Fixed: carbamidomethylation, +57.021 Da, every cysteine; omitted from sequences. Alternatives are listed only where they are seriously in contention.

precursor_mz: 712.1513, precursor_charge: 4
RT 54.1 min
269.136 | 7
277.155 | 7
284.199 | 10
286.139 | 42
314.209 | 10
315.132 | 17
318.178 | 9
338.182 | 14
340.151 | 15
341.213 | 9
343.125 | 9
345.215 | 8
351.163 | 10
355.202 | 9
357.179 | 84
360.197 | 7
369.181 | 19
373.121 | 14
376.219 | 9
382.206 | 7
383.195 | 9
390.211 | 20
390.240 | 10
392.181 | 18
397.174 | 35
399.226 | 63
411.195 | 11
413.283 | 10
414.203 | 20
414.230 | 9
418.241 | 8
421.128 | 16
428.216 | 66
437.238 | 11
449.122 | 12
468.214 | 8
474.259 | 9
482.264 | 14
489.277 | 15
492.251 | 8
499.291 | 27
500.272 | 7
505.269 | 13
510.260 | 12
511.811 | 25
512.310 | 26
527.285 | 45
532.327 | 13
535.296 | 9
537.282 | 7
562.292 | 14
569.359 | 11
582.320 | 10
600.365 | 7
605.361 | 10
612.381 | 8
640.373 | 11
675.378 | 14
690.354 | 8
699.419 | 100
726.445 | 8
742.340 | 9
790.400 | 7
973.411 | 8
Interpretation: LQDAVLYLDIVHANAPEGVKPLVGSAR
Match confidence: fairly confident
Modifications: none
Calculated monoisotopic mass: 2844.5498 Da
Precursor mass error: +9.2 ppm
Matched intensity: 57%
Bond coverage: 8 of 26
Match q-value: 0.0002
From protein: C2 domain-containing protein (LOC123446796, Q5DVL6)
Neutral mass: 2844.576 Da
Order not fixed by the main ion series: L1-D3, Y7-A15, P16-K20, P21-L22, G24-R27
Labelled peaks: 284.199 internal-AVL, 286.139 internal-DAV, 315.132 internal-QDA, 340.151 b3-NH3, 341.213 y7-H2O^2, 357.179 b3, 383.195 internal-PEGV, 390.211 y4, 390.240 internal-LYL, 392.181 internal-YLD, 399.226 internal-DAVL, 411.195 b4-NH3, 414.203 internal-QDAV, 428.216 b4, 489.277 y5, 499.291 a5, 505.269 internal-LYLD, 510.260 b5-NH3, 527.285 b5, 605.361 y12^2, 640.373 b6, 699.419 y7

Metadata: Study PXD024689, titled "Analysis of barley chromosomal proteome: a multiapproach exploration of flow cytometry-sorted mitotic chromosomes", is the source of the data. Material from Hordeum vulgare was analysed. Formaldehyde-fixed flow-sorted chromosomes were decrosslinked by heat, DNA digested by nuclease, proteins digested with trypsin in-gel or in-solution, peptides fractionated by SCX or reversed-phase microgradient, then nanoLC-MS/MS on a maXis UHR-Q-TOF, top-5 data-dependent CID. Experimental condition: strain: Morex. Digestion of the proteins employed trypsin. MS used: maXis.